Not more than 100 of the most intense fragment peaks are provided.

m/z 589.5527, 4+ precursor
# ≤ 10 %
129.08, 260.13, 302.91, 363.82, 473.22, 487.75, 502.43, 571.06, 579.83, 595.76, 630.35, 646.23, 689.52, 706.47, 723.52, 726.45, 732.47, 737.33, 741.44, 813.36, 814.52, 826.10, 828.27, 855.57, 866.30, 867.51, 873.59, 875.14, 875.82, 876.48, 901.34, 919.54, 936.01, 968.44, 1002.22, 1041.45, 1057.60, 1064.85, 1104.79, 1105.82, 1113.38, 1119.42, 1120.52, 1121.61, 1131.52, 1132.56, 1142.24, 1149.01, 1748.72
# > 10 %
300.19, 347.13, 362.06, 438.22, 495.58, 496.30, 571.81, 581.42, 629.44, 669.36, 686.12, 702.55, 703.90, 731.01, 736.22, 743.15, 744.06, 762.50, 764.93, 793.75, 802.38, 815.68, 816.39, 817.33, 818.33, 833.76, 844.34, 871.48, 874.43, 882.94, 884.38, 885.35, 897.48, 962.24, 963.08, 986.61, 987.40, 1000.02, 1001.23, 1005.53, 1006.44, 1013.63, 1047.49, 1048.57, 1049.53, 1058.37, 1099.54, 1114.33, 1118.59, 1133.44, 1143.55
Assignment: KGGSSQEHATVDRDTTTPIQVK
ID confidence: 99%
Competing matches: none close
Modified residues: none
Molecular formula: C97H163N31O37
Monoisotopic mass: 2354.1826 Da
Intensity explained: 23%
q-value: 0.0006
Source protein: Glutamine sensor PIB2 (PIB2, P53191)
Taxon: Saccharomyces cerevisiae
Neutral mass: 2354.182 Da
Identified fragments: 1013.63 y18^2+; 1114.33 y21^2+ +GGS; 669.36 z6; 871.48 z8 +TT; 986.61 z9 +D; 629.44 z11^2+ +DR; 764.93 z14^2+ +ATV; 833.76 z15^2+ +H; 962.24 z17^2+ +QE; 1005.53 z18^2+ +S; 260.13 c3 +KGG; 347.13 c4 +S; 828.27 c8; 1099.54 c11 +ATV; 686.12 c13^2+ +DR; 793.75 c15^2+ +DT; 844.34 c16^2+ +T; 1000.02 c19^2+ +TPI; 646.23 a7

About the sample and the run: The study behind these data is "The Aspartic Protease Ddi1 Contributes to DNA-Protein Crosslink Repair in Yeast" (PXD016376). Organism: Saccharomyces cerevisiae. Sample details: material: chromatin fraction. Digestion enzyme: trypsin. Mass spectrometer Orbitrap Fusion, fragmentation EThcD. MS2 resolution: low (0.5 m/z tolerance).